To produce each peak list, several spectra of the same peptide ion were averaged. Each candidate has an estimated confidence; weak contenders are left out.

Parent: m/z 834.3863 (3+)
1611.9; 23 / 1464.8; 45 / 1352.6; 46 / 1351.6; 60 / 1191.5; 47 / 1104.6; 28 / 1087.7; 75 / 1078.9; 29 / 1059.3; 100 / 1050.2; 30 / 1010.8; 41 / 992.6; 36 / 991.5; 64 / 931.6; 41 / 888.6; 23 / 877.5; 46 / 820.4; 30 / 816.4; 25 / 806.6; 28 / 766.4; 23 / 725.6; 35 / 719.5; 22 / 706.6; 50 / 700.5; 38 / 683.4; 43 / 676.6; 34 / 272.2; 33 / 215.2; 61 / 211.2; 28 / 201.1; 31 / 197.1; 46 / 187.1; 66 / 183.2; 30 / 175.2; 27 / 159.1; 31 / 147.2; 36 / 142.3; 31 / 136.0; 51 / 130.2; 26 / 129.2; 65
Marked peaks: 1059.3 [y19(2+)], 1087.7 [y20(2+)], 187.1 [a2], 129.2 [y1-H2O], 991.5 [y9], 215.2 [b2], 1351.6 [y12], 706.6 [y19(3+)], 1191.5 [y11], 877.5 [y8], 1352.6 [y12 iso1], 1464.8 [y13], 683.4 [y6], 931.6 [y16(2+)], 1010.8 [y18(2+)], 147.2 [y1], 992.6 [y9 iso1], 725.6 [y20(3+)], 676.6 [y12(2+)], 820.4 [y7], 1050.2 [y19-H2O(2+)], 1078.9 [y20-H2O(2+) or y20-NH3(2+)], 1104.6 [y10], 806.6 [y14(2+)], 1611.9 [y14], 719.5 [y20-H2O(3+)]
Top candidate: ITLGPGTSYFIC[+57.0215]SLNGHC[+57.0215]GMGMK 0.99
Elemental formula: C107H169N29O32S4
Intensity explained: 73%
Bond coverage: 15 of 22

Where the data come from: The sample is from Zea mays. Acquired with HCD fragmentation. MS2 resolution: low (0.5 m/z tolerance).